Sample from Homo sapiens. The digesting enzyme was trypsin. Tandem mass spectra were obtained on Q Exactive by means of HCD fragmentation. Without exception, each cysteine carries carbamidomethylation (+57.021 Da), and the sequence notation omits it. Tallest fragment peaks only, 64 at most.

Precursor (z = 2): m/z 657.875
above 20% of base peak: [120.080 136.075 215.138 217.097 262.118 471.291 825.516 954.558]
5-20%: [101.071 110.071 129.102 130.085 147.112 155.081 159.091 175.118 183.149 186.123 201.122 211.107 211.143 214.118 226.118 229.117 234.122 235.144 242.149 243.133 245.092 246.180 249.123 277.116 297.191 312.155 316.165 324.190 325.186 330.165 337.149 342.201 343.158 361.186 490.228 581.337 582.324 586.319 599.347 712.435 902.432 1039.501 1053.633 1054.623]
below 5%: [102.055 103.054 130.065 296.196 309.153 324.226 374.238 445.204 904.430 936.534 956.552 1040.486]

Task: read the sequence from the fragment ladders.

Precursor record: m/z 657.875 | charge 2+ | neutral mass 1313.735 Da.

y series, read from the C-terminus, starting from water plus a proton (19.018):
y1 147.112: +128.094 = K
y2 246.180: +99.068 = V
y 374.238: +128.058 = a mass that would fit Q, or A + G
y 471.291: +97.053 = P
y 599.347: +128.056 = Q
y 712.435: +113.088 = L/I
y 825.516: +113.081 = L/I
y 954.558: +129.042 = E
y 1053.633: +99.075 = V
How far from the last y ion to MH+? 261.11 = a mass that would fit F + N

b ladder as read from the N-terminus, with a proton (1.007) as the base:
b2 262.118: +261.111 = a mass that would fit F + N
b3 361.186: +99.068 = V
b4 490.228: +129.042 = E

That gives {261.111}VELLQP{128.058}VK; these steps do not settle the rest. L stands for leucine or isoleucine, which have the same mass.

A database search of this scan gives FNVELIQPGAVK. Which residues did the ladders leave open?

FN weighs 261.111, for the gap of 261.111.
GA weighs 128.059, for the gap of 128.058.
Whole peptide: calculated 1313.734 Da, measured 1313.735.

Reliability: confident
Peak identities:
m/z 120.080: Imm-F
m/z 262.118: b2
m/z 471.291: y5
m/z 215.138: internal-EL-CO
m/z 954.558: y9
m/z 825.516: y8
m/z 582.324: y6-NH3
m/z 245.092: b2-NH3
m/z 325.186: internal-PGAV
m/z 712.435: y7
m/z 201.122: internal-VE-CO
m/z 211.107: internal-VE-H2O
m/z 229.117: internal-VE
m/z 226.118: internal-QP
m/z 234.122: a2
m/z 361.186: b3
m/z 1053.633: y10
m/z 147.112: y1
m/z 599.347: y6
m/z 129.102: y1-H2O
m/z 243.133: internal-EL
m/z 186.123: internal-NV-CO
m/z 214.118: internal-NV
m/z 324.190: internal-VEL-H2O
m/z 342.201: internal-VEL
m/z 242.149: internal-IQ
m/z 101.071: Imm-Q
m/z 246.180: y2
m/z 155.081: internal-PG
m/z 490.228: b4
m/z 130.085: y1-NH3
m/z 343.158: internal-NVE
m/z 374.238: y4
m/z 102.055: Imm-E